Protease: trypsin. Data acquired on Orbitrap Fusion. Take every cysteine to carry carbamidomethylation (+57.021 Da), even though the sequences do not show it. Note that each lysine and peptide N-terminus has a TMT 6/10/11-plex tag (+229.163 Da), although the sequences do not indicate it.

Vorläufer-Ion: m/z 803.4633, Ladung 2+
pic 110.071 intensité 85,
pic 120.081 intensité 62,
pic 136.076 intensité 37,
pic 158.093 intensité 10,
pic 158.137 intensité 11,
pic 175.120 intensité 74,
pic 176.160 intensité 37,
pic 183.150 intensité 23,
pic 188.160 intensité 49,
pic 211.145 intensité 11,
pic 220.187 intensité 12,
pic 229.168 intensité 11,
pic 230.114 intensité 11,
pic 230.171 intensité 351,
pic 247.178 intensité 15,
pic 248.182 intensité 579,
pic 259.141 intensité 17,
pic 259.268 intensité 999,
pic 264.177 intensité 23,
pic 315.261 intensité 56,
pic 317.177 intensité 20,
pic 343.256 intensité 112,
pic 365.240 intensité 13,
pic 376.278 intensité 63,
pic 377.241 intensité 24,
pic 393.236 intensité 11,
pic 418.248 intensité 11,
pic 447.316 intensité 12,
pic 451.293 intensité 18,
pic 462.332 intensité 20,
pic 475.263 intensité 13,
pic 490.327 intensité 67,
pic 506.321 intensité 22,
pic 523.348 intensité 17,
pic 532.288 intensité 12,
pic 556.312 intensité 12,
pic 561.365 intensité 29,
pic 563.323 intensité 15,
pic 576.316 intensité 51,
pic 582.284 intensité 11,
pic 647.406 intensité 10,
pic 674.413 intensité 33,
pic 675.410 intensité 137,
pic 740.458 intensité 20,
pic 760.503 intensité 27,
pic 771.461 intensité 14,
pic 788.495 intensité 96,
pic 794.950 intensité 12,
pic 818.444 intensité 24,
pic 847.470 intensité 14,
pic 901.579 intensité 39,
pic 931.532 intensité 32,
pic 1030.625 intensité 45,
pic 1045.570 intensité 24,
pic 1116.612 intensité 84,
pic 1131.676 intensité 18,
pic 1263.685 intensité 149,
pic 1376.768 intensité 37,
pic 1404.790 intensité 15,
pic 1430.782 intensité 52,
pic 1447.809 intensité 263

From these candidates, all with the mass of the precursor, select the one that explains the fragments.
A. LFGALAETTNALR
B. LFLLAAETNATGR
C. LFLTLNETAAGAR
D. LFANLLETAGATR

D
Tally of matched b and y ions: 6 for A, 5 for B, 5 for C and 16 for D.

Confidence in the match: 0.99
Peak annotations: 120.08 = F immonium; 158.09 = y1-NH3; 175.12 = y1; 230.11 = internal TAG; 230.17 = intact tag; 259.14 = y2-NH3; 315.26 = a1; 343.26 = b1; 462.33 = a2; 475.26 = y5; 490.33 = b2; 561.37 = b3; 576.32 = y6; 675.41 = b4; 760.50 = a5; 771.46 = b5-NH3; 788.50 = b5; 794.95 = precursor-NH3^2; 818.44 = y8; 901.58 = b6; 931.53 = y9; 1030.63 = b7; 1045.57 = y10; 1116.61 = y11; 1131.68 = b8; 1263.69 = y12